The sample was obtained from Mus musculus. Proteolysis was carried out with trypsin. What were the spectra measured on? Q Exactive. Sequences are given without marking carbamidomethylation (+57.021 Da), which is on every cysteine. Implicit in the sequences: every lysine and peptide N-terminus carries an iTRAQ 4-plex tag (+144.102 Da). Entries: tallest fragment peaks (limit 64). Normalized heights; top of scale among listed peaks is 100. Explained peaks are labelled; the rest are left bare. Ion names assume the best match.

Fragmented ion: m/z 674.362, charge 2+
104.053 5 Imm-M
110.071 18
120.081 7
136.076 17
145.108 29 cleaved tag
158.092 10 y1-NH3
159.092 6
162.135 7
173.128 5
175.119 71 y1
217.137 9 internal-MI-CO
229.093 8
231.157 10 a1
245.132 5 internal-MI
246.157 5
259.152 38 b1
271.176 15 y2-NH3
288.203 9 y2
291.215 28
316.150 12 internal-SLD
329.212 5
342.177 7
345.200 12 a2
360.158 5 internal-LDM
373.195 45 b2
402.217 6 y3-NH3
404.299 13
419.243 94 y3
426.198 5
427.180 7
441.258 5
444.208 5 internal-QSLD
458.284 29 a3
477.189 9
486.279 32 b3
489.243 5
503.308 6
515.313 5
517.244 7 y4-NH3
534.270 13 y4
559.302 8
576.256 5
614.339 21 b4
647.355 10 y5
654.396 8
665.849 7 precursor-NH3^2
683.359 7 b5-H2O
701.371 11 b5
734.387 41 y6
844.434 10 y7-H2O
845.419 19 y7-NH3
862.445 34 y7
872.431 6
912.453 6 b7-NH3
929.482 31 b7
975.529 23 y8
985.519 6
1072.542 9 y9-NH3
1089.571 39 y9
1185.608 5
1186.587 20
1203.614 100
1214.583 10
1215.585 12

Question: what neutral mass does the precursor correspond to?
With 1.00728 as the proton mass, (m/z − 1.00728) × 2 = 1346.709 Da.

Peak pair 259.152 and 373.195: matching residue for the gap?
The residue matching the gap of 114.043 is asparagine (N), residue mass 114.043.

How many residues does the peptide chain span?
The peptide is 10 residues long.

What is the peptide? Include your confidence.
NNLQSLDMIR
Confidence: confident, 99%

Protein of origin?
Tetratricopeptide repeat protein 29 (Ttc29, Q80VM3), residues 346 to 355.

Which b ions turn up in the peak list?
b1, b2, b3, b4, b5 and b7.

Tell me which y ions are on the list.
y1, y2, y3, y4, y5, y6, y7, y8 and y9.

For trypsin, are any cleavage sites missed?
None present.